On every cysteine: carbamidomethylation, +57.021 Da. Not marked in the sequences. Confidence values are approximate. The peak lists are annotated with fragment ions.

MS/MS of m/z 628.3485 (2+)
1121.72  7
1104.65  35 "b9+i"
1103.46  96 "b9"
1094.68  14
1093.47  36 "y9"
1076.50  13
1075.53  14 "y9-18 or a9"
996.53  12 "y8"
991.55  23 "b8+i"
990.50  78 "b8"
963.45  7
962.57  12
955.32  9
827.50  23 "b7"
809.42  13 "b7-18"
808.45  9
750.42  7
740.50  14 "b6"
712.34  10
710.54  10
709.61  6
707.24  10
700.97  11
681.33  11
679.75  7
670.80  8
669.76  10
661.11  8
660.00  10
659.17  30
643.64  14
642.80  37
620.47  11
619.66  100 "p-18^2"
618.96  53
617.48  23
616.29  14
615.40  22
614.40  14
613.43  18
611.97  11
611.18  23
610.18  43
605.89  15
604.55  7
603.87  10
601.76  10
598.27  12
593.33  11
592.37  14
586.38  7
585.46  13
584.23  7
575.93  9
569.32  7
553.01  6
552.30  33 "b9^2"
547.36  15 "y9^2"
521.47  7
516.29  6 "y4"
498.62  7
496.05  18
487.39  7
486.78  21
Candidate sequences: {"R[+6.0201]PPGYYSYLK[+6.0201]": "near certain, 99%"}
Modifications: a heavy SILAC label on R1 and a heavy SILAC label on K10
Mass error: +2.0 ppm
Matched intensity: 42%
Bonds covered: 6 of 9
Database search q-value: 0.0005
Protein match: Ubiquitin carboxyl-terminal hydrolase 10 (Usp10, P52479)
Protein positions: 153-162
Neutral mass: 1254.682 Da

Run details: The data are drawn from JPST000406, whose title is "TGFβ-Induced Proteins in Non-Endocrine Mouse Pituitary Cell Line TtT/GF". Source species: Mus musculus. Enzyme: trypsin. Instrument used: LTQ Orbitrap. Low-resolution MS/MS; allow 0.5 m/z on fragment masses.